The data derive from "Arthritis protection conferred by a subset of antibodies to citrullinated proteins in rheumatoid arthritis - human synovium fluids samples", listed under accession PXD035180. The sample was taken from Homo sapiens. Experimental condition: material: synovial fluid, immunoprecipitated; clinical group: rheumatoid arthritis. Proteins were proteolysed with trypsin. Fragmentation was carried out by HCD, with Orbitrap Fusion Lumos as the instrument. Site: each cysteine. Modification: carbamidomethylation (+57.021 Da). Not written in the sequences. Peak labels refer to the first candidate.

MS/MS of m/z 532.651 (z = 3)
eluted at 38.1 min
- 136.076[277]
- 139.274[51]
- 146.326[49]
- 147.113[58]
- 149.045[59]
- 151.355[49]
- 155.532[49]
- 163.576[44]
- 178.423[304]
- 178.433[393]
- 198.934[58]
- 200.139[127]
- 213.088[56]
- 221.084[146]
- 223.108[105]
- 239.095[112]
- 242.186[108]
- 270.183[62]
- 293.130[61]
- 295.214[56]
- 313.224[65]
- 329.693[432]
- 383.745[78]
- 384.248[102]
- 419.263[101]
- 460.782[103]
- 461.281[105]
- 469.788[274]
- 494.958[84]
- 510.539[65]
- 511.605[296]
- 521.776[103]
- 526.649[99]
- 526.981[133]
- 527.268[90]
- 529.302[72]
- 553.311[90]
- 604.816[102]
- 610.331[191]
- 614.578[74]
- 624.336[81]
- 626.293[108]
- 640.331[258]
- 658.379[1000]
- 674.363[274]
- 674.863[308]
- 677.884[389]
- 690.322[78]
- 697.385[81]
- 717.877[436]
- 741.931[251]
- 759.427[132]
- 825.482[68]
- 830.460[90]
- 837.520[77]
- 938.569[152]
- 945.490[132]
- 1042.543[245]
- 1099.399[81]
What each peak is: 658.38 [y6], 329.69 [y6++], 677.88 [y13++], 469.79 [b9++], 741.93 [y14++], 1042.54 [y10], 938.57 [b9], 526.98 [precursor-NH3+++], 945.49 [y9], 759.43 [y7], 200.14 [y2-H2O], 242.19 [b2], 461.28 [b9-H2O++ isotope], 521.78 [y10++], 460.78 [b9-H2O++], 419.26 [b8++], 526.65 [precursor-H2O+++], 830.46 [y8], 494.96 [y14+++], 383.75 [b7++], 837.52 [b8], 313.22 [b3], 147.11 [y1], 295.21 [b3-H2O], 213.09 [PD internal]
Peptide candidates: {"LKAKLPDATPTELAK": 0.99}
PTMs: none | Monoisotopic mass: 1594.9294 Da | Explained intensity: 49% | Bonds covered: 9 of 14 | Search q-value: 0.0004 | From protein: Vitamin D-binding protein (GC, P02774) | Residues: 426-440 | Measured neutral mass: 1594.931 Da | Order taken from the database: K4-L5, P10-A14